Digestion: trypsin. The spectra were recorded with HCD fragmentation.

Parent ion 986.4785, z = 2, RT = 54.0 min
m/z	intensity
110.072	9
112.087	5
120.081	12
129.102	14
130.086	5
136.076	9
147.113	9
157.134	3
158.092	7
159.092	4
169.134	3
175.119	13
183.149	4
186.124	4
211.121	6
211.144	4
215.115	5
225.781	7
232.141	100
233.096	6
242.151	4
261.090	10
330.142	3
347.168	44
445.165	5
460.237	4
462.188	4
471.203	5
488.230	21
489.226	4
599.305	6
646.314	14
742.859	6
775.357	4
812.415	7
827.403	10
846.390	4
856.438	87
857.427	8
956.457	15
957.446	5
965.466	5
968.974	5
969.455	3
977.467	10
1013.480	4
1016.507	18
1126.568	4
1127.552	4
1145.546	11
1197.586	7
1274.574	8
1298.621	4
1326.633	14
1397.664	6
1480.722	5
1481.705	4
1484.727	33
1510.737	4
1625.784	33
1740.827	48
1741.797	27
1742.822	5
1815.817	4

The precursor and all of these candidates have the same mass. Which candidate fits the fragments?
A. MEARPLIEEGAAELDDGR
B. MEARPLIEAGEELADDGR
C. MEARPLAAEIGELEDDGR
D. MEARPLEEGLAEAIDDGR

D

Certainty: 0.99
Assigned peaks:
232.141,y2
856.438,y16 2+
1740.827,b16
347.168,y3
1625.784,b15
1484.727,y14
488.230,b4
1016.507,y10
956.457,b8
646.314,y6
1326.633,b12
175.119,y1
1145.546,y11
977.467,precursor-H2O 2+
827.403,b7
261.090,b2
1274.574,y12
1197.586,b11
812.415,y15-NH3 2+
158.092,y1-NH3
599.305,b11 2+
233.096,a2
1397.664,b13
742.859,y14 2+
112.087,imm(R-NH3)
445.165,y4-NH3
215.115,y2-NH3
471.203,b4-NH3
462.188,y4
775.357,y7
1127.552,y11-H2O
211.144,internal PL
242.151,internal GLA
1510.737,b14
1013.480,b9
846.390,y8
460.237,a4
1126.568,b10
183.149,internal PL-CO
330.142,y3-NH3